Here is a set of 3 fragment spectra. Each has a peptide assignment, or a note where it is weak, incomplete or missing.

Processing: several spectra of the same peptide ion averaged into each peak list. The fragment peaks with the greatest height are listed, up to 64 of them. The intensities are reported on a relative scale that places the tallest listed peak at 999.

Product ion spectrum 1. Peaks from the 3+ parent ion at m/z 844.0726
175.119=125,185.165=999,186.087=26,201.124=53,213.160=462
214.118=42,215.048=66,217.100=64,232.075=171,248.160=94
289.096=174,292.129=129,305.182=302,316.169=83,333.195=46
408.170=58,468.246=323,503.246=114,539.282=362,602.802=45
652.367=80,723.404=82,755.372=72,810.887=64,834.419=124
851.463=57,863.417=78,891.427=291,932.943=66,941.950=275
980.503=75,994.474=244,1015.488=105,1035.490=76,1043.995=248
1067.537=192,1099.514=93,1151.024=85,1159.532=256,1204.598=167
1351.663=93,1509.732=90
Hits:
1. VICQGFTGSQGTFHSEQAIAYGTK (99%)
Explained peaks: 185.165 a2, 186.087 int QG, 213.160 b2, 217.100 int IC, 232.075 int CQ, 248.160 y2, 289.096 int CQG, 292.129 int AYG, 305.182 y3, 316.169 b3, 468.246 y4, 539.282 y5, 602.802 y11²⁺, 652.367 y6, 723.404 y7, 755.372 y14²⁺, 810.887 y15-NH3²⁺, 851.463 y8, 891.427 y17²⁺, 932.943 y18-H2O²⁺, 941.950 y18²⁺, 980.503 y9, 1015.488 y19²⁺, 1035.490 y20-NH3²⁺, 1043.995 y20²⁺, 1067.537 y10, 1099.514 y21-NH3²⁺, 1151.024 y22-NH3²⁺, 1159.532 y22²⁺, 1204.598 y11, 1351.663 y12, 1509.732 y14

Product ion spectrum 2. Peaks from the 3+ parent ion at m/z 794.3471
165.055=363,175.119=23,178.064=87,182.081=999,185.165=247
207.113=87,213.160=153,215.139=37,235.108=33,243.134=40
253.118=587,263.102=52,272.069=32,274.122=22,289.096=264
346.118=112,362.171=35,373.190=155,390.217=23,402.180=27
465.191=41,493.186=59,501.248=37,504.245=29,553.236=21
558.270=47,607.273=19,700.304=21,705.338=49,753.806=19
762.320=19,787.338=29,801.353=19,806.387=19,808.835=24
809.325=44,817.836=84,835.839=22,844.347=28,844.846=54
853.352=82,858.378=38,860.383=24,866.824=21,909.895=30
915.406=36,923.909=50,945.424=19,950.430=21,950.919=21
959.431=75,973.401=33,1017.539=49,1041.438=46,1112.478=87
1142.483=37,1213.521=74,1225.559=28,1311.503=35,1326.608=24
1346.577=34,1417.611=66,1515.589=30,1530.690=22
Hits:
1. VIC(cam)QGFTGSQGTFHS(ph)EQAIAY (50%)
2. VIC(cam)QGFTGSQGT(ph)FHSEQAIAY (35%)
3. VIC(cam)QGFTGS(ph)QGTFHSEQAIAY (10%)
Explained peaks (best match): 182.081 y1, 185.165 a2, 213.160 b2, 235.108 y2-H2O, 253.118 y2, 274.122 int IC(cam), 289.096 int C(cam)Q, 346.118 int C(cam)QG, 373.190 b3, 402.180 int IC(cam)Q, 493.186 int C(cam)QGF, 501.248 b4, 558.270 b5, 705.338 b6, 806.387 b7, 835.839 b15-NH3²⁺, 844.347 b15²⁺, 844.846 b15²⁺+i, 923.909 b17-H3PO4²⁺, 959.431 b18-H3PO4²⁺

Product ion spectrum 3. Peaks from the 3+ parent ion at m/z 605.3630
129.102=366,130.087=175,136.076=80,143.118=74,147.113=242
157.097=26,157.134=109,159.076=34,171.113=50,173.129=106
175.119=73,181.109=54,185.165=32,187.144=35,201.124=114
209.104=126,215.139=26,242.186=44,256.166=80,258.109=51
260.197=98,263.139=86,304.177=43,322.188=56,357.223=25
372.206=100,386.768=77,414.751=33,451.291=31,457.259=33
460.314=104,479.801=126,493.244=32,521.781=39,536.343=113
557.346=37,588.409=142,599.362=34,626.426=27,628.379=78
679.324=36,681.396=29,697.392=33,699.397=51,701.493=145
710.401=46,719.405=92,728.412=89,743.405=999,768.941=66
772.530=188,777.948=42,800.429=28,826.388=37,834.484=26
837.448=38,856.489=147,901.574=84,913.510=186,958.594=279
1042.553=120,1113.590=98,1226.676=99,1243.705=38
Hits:
1. TVRSLADIGEALKTVLK (99%)
Explained peaks: 129.102 y1-H2O, 130.087 y1-NH3, 143.118 int IG-CO, 147.113 y1, 171.113 int IG, 173.129 a2, 201.124 b2, 242.186 y2-H2O, 258.109 int GEA, 260.197 y2, 357.223 b3, 372.206 b7²⁺, 386.768 y7²⁺, 451.291 y8²⁺, 457.259 b9²⁺, 460.314 y4, 479.801 y9²⁺, 521.781 b10²⁺, 536.343 y10²⁺, 557.346 b5, 588.409 y5, 599.362 p-H2O³⁺, 628.379 b6, 701.493 y6, 719.405 b14-H2O²⁺, 728.412 b14²⁺, 743.405 b7, 768.941 b15-H2O²⁺, 772.530 y7, 777.948 b15²⁺, 834.484 b16²⁺, 856.489 b8, 901.574 y8, 913.510 b9, 958.594 y9, 1042.553 b10, 1113.590 b11, 1226.676 b12

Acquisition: The origin of the sample is Escherichia coli. Fragmented by HCD.